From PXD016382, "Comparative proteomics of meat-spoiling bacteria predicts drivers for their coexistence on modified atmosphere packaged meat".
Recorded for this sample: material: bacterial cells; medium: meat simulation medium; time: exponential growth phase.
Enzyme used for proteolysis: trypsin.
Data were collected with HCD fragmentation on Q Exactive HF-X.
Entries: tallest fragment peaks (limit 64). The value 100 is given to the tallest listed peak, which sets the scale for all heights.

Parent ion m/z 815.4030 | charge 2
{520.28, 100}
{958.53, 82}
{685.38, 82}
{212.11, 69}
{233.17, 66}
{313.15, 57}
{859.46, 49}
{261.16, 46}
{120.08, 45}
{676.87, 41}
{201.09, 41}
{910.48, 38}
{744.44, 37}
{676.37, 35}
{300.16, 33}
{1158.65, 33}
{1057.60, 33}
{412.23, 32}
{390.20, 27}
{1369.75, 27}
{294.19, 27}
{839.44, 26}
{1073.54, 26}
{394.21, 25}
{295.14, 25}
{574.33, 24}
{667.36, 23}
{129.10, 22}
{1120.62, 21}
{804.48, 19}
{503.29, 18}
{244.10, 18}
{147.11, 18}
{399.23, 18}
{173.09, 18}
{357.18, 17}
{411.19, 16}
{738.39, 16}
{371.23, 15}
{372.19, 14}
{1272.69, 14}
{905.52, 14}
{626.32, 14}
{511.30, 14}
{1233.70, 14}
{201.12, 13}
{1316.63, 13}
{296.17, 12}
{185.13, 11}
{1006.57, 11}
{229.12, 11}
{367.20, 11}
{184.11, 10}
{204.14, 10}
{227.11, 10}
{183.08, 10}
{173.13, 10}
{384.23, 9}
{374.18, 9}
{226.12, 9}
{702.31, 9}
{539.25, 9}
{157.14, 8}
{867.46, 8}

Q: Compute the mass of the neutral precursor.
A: 1628.791 Da, from (m/z − 1.00728) × 2.

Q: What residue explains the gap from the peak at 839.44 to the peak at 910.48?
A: Between the peaks lies a gap of 71.04, matching alanine (A), for which the residue mass is 71.04.

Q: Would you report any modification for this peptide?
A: No.

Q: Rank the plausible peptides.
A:
1. EALDQYATAFPEFK [very strong, 99%]

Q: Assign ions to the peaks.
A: imm. F (120.08) | y1-H2O (129.10) | y1 (147.11) | a2 (173.09) | b2-H2O (183.08) | b2 (201.09) | y2 (294.19) | b3-H2O (296.17) | internal-ALD (300.16) | internal-LDQ (357.18) | internal-FPE (374.18) | b4-H2O (411.19) | y4 (520.28) | b5-H2O (539.25) | y5 (667.36) | y6 (738.39) | y7 (839.44) | y8 (910.48) | y9 (1073.54) | y11 (1316.63)
Likely also present: FLPNTVVDGLAIENK/2 at m/z 815.46, with y2 (261.16) | y3 (390.20) | y4 (503.29) | y5 (574.33) | y7 (744.44) | y8 (859.46) | y9 (958.53) | y10 (1057.60) | y11 (1158.65) | y12 (1272.69) | b13 (1369.75)